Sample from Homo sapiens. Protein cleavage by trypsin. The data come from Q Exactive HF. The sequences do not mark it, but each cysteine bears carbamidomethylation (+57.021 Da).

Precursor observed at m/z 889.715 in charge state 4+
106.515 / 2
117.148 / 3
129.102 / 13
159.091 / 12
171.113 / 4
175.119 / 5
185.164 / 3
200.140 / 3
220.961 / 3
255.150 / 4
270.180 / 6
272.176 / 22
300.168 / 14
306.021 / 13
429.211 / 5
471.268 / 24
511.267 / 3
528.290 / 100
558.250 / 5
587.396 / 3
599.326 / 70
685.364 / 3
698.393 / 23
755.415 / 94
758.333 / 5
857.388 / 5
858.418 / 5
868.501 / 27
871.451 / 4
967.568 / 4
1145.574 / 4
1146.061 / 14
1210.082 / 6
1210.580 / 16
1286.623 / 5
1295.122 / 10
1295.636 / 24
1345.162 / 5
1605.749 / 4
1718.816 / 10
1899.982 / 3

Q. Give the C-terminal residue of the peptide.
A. The residue is arginine (R).

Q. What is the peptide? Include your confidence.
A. WIEEEAVKGGYDVEIKNITDELGVLGVAGPQAR 99%

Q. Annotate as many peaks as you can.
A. {"imm(W)": 159.091, "int. AV": 171.113, "y(1)+": 175.119, "int. LGV": 270.180, "a(2)+": 272.176, "b(2)+": 300.168, "b(3)+": 429.211, "y(4)+": 471.268, "y(5)-NH3+": 511.267, "y(5)+": 528.290, "b(4)+": 558.250, "y(6)+": 599.326, "y(7)+": 698.393, "y(8)+": 755.415, "b(6)+": 758.333, "b(7)+": 857.388, "y(9)+": 868.501, "y(10)+": 967.568, "b(20)++": 1145.574, "b(21)++": 1210.082, "b(21)++ iso1": 1210.580, "b(23)-NH3++": 1286.623, "b(23)++": 1295.122, "b(14)+": 1605.749, "b(15)+": 1718.816}

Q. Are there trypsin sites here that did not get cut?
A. 2, on the C-terminal side of K8 and K16.